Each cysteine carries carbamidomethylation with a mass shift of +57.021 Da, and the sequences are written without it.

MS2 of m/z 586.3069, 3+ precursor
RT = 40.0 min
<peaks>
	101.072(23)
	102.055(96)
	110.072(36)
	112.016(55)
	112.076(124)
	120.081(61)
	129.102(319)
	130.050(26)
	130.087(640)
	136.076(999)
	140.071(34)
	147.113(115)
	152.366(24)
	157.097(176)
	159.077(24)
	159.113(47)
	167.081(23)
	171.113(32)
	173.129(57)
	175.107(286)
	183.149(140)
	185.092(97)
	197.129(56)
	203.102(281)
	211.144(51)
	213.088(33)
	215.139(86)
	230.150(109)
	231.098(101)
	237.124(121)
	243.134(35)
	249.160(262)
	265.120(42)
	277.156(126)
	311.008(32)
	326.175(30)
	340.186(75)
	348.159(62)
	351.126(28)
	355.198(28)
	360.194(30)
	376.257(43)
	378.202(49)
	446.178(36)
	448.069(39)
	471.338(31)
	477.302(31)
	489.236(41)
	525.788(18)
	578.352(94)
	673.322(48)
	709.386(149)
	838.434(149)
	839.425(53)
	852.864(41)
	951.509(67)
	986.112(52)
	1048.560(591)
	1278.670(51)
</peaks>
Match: TTYLTEPLEMTTTKK (0.99)
Modified residues: none; Theoretical neutral mass: 1755.8965 Da; Source protein: Long-chain-fatty-acid--CoA ligase (TPE_2471, S5ZWY0); Position in protein: 555-569; Precursor neutral mass: 1755.899 Da
Identified fragments:
- Imm-Y, 136.076
- y1-NH3, 130.087
- y9, 1048.560
- y1-H2O, 129.102
- a2, 175.107
- b2, 203.102
- internal YL-CO, 249.160
- y6, 709.386
- y7, 838.434
- internal PL-CO, 183.149
- internal YL, 277.156
- internal TY-CO, 237.124
- y1, 147.113
- y4-H2O++, 230.150
- internal TE, 231.098
- b2-H2O, 185.092
- Imm-E, 102.055
- y5, 578.352
- internal LT, 215.139
- internal EPL, 340.186
- y8, 951.509
- b3-H2O, 348.159
- internal LT-H2O, 197.129
- internal PL, 211.144
- y11, 1278.670
- internal TYL, 378.202
- internal PLEMTT, 673.322
- y3, 376.257
- internal TY, 265.120
- internal LE, 243.134
- internal TE-H2O, 213.088
- y4, 477.302
- internal TYL-H2O, 360.194
- y6++, 355.198

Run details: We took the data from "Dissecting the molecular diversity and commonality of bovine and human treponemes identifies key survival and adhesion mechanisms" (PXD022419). Sample conditions: organism: Treponema pedis; material: cell pellet. The enzyme used for digestion was trypsin. Spectra from Q Exactive.